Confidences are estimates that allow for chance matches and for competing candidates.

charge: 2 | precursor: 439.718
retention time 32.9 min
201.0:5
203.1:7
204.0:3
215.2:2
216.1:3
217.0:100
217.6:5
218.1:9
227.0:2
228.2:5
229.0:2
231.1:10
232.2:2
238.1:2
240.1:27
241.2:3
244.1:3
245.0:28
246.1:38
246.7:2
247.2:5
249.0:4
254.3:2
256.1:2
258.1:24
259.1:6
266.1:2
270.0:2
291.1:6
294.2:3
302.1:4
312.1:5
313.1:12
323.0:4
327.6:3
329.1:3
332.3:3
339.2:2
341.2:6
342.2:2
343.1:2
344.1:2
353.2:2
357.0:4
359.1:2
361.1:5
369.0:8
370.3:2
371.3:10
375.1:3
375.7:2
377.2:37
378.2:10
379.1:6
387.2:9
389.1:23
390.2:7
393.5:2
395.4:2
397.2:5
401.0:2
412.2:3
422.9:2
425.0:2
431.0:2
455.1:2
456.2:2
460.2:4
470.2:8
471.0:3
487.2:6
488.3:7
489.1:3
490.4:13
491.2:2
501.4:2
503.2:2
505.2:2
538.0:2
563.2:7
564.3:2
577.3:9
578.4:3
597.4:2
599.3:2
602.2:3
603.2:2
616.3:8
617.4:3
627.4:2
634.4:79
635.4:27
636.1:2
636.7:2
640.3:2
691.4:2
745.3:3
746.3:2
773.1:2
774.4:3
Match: DEGSIMVK
Match probability: 98%
Mods: none; Formula: C36H63N9O14S; Theoretical neutral mass: 877.4215 Da; Backbone bonds with an ion: 5 of 7; Neutral mass: 877.421 Da; Specificity: one end was not made by the enzyme; Stretches of unproven order: D1-E2, V7-K8
Fragment annotation: {"217.0": "a(2)", "634.4": "y(6)", "246.1": "y(2)", "377.2": "y(3)", "245.0": "b(2)", "635.4": "y(6) iso1", "389.1": "b(4)", "490.4": "y(4)", "378.2": "y(3) iso1", "577.3": "y(5)", "390.2": "b(4) iso1", "228.2": "y(2)-H2O", "302.1": "b(3)", "578.4": "y(5) iso1", "491.2": "y(4) iso1"}

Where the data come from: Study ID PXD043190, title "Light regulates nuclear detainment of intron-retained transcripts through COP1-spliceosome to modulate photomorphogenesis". Sample source (organism): Arabidopsis thaliana. Recorded for this sample: genotype: DCS5 overexpression (YFP tag); treatment: immunoprecipitation bait DCS5 (YFP tag). The digestion used trypsin. Peptides were fragmented with HCD and the spectra were recorded on Orbitrap Fusion. Fragment masses are of low resolution, good to about 0.5 m/z.